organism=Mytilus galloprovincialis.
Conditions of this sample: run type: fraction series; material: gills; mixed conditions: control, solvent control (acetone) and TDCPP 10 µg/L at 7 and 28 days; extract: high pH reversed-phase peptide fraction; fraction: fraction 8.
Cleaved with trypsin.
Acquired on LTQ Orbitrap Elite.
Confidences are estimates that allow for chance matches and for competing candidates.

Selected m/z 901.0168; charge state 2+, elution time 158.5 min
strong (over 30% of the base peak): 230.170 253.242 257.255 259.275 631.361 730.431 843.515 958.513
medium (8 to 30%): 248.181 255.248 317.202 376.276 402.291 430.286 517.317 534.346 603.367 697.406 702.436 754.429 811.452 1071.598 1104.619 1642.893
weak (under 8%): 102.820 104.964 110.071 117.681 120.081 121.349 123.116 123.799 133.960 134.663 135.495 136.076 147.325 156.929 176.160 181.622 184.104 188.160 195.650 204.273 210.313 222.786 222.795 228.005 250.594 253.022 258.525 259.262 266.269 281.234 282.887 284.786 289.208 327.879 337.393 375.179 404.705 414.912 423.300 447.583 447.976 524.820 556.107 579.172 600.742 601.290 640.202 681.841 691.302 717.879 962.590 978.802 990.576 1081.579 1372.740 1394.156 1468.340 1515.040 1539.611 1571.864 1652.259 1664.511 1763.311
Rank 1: [TMT6plex]-SLSNVIFGGYGTK[TMT6plex] (confident)
Modifications: a TMT 6/10/11-plex tag on the N-terminus and a TMT 6/10/11-plex tag on K13
Elemental formula: C77[13C]8H135N17[15N]2O23
Mass error: +0.2 ppm
Protein match: NAD(P) transhydrogenase, mitochondrial (MGAL_10B079845, A0A8B6HSX3)
Residues: 864-876
Species: Mytilus galloprovincialis
Measured neutral mass: 1800.019 Da
Matched peaks: 120.081 is F immonium | 136.076 is Y immonium | 230.170 is cleaved tag | 289.208 is a(1) | 317.202 is b(1) | 376.276 is y(1) | 402.291 is a(2) | 430.286 is b(2) | 517.317 is b(3) | 534.346 is y(3) | 603.367 is a(4) | 631.361 is b(4) | 697.406 is y(4) | 702.436 is a(5) | 730.431 is b(5) | 754.429 is y(5) | 811.452 is y(6) | 843.515 is b(6) | 958.513 is y(7) | 962.590 is a(7) | 990.576 is b(7) | 1071.598 is y(8) | 1104.619 is b(9)